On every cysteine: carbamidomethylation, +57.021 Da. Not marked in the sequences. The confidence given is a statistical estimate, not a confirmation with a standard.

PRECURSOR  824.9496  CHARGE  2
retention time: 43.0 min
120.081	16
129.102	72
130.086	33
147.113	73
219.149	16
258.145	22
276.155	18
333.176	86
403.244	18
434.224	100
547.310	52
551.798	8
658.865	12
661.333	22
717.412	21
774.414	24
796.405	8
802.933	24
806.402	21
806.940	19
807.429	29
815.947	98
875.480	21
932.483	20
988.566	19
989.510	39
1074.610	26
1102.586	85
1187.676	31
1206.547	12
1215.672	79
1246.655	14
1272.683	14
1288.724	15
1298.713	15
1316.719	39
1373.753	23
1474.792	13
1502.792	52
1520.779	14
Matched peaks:
147.113 → y1 +K
276.155 → y2 +E
333.176 → y3 +G
434.224 → y4 +T
547.310 → y5 +L
717.412 → y7 +GL
875.480 → y9 +GT
988.566 → y10 +L
1246.655 → y12 +EE
403.244 → b3 +FVR
661.333 → b5 +EE
774.414 → b6 +L
932.483 → b8 +GT
989.510 → b9 +G
1102.586 → b10 +L
551.798 → b10²⁺
1215.672 → b11 +L
1316.719 → b12 +T
658.865 → b12²⁺
1373.753 → b13 +G
1502.792 → b14 +E
129.102 → y1-H2O
130.086 → y1-NH3
258.145 → y2-H2O
1298.713 → b12-H2O
219.149 → a2
1187.676 → a11
1288.724 → a12
1474.792 → a14
815.947 → parent-H2O²⁺
120.081 → Imm-F
Possible sequences:
1. FVREELGTGLLTGEK: 0.99
Modifications: none
Theoretical neutral mass: 1647.8832 Da
Precursor error: +0.9 ppm
Matched intensity: 87%
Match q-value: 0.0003
Neutral mass: 1647.885 Da
Order not fixed by the main ion series: F1-R3, G7-T8

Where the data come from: Digestion was done with trypsin. Spectrometer: Q Exactive HF.